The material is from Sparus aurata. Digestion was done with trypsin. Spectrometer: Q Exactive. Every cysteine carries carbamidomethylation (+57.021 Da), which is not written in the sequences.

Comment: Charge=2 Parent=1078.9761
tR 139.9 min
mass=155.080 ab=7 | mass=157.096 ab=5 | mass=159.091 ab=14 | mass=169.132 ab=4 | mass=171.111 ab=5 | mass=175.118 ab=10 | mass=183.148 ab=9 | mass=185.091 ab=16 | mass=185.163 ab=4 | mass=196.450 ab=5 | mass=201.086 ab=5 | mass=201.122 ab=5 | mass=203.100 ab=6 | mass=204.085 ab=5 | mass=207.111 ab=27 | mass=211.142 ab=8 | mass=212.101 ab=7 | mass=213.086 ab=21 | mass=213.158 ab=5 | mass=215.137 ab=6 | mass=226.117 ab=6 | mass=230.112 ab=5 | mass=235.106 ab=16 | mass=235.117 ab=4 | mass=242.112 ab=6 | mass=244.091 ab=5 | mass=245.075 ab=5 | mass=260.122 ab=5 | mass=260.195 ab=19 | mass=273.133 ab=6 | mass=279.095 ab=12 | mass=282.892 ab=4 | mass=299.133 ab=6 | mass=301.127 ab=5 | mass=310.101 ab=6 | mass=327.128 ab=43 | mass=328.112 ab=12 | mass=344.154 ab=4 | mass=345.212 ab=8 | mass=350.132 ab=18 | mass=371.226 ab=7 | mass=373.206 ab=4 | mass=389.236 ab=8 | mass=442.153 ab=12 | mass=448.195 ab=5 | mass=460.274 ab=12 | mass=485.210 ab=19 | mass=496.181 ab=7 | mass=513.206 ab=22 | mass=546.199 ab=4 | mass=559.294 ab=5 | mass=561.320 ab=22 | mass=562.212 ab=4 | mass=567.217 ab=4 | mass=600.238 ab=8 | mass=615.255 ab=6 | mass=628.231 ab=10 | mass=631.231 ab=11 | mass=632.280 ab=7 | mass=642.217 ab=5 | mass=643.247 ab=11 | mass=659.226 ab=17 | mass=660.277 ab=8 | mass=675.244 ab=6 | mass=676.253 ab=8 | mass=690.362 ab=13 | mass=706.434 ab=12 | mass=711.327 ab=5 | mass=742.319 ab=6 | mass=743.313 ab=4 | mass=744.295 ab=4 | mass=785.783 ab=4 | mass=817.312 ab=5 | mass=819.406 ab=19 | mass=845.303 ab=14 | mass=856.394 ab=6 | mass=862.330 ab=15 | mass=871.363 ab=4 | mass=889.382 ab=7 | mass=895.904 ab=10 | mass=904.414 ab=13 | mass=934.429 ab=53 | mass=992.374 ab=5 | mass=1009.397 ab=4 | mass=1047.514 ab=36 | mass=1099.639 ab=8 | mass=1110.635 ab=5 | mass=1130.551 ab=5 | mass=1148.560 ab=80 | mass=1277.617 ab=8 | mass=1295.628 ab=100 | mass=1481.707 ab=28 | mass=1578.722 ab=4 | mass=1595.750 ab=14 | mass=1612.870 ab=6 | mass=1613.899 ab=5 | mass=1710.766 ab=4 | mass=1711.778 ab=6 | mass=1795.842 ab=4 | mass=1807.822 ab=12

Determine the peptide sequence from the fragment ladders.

Charge 2+ and m/z 1078.9761 put the neutral mass of the precursor at 2155.938 Da.

y ladder, read from the C-terminal end, beginning with water plus a proton (19.018):
y2 260.195: +241.177 = a gap that could be K + L/I
y3 389.236: +129.041 = E
y4 460.274: +71.038 = A
y5 561.320: +101.046 = T
y6 690.362: +129.042 = E
y7 819.406: +129.044 = E
y8 934.429: +115.023 = D
y9 1047.514: +113.085 = L/I
y10 1148.560: +101.046 = T
y11 1295.628: +147.068 = F
y12 1481.707: +186.079 = W
y13 1595.750: +114.043 = N
y14 1710.766: +115.016 = D
y15 1807.822: +97.056 = P
Interval from the last y ion to the full peptide (MH+): 349.12 = a gap that could be W + Y

The b-ion series, read from the N-terminus, with a start of 1.007 (one proton):
b2 235.106: +234.099 = a gap that could be A + Y, or F + S, or H + P
b3 350.132: +115.026 = D
b5 562.212: +212.080 = a gap that could be D + P
b6 676.253: +114.041 = N
b7 862.330: +186.077 = W
b8 1009.397: +147.067 = F

These singly charged ions give only part of the sequence: [234.099 Da]DPDNWFTLDEETAE[241.177 Da]. Any L could be I.

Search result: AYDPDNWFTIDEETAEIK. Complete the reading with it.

AY accounts for the 234.099 gap (calc. 234.100).
IK accounts for the 241.177 gap (calc. 241.179).
Total: 2155.959 Da calculated, 2155.938 Da from the precursor.

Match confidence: 90%
Fragment matches: y11 at 1295.628; y10 at 1148.560; y8 at 934.429; internal-PDN at 327.128; y9 at 1047.514; y12 at 1481.707; a2 at 207.111; internal-PDNW at 513.206; y5 at 561.320; internal-DP at 213.086; y7 at 819.406; y2 at 260.195; b3 at 350.132; b6-NH3 at 659.226; b2 at 235.106; internal-DP-CO at 185.091; b7 at 862.330; b7-NH3 at 845.303; immonium W at 159.091; y13 at 1595.750; y15++ at 904.414; y6 at 690.362; internal-DPD at 328.112; y4 at 460.274; internal-YD at 279.095; y15 at 1807.822; internal-DPDN at 442.153; y15-NH3++ at 895.904; b6 at 676.253; internal-PDNWF at 660.277; y3 at 389.236; y11-H2O at 1277.617; y3-H2O at 371.226; y14 M+1 at 1711.778; internal-TI at 215.137; internal-NW-CO at 273.133; y10-H2O at 1130.551; b8-NH3 at 992.374; internal-NWF at 448.195; internal-NW at 301.127; internal-AE at 201.086; internal-DE at 245.075; y14 at 1710.766; y13-NH3 at 1578.722; b5 at 562.212; b8 at 1009.397